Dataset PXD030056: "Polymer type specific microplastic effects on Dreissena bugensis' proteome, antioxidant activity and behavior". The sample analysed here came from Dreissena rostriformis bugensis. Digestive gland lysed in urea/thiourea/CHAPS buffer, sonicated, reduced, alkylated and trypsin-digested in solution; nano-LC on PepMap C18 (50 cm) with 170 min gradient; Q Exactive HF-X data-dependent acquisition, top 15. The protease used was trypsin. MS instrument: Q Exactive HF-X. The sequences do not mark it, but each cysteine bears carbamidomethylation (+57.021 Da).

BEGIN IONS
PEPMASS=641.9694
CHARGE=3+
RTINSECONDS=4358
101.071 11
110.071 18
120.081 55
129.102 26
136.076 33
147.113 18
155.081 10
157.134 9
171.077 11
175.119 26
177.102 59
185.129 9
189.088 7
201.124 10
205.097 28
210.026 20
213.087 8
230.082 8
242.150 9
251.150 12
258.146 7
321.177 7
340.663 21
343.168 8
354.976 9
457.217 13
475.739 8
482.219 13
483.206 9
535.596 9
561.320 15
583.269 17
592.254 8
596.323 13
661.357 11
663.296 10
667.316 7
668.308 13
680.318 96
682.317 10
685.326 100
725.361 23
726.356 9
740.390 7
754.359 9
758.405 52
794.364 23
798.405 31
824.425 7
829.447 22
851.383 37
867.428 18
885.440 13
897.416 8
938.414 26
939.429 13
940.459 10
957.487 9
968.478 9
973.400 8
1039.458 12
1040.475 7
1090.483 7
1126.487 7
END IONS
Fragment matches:
- 101.071: imm Q
- 120.081: imm F
- 129.102: y1-H2O
- 147.113: y1
- 177.102: a2
- 205.097: b2
- 321.177: y3
- 535.596: y15^3+
- 661.357: y6
- 740.390: y7-H2O
- 754.359: y14^2+
- 758.405: y7
- 794.364: y15-NH3^2+
- 829.447: y8
- 851.383: y16-H2O^2+
- 940.459: y9-NH3
- 957.487: y9
Proposed sequence: GFDPGMNTFQAPPKDSSK [0.90]
Calculated mass: 1922.8833 Da
Intensity explained: 34%
Neutral mass: 1922.886 Da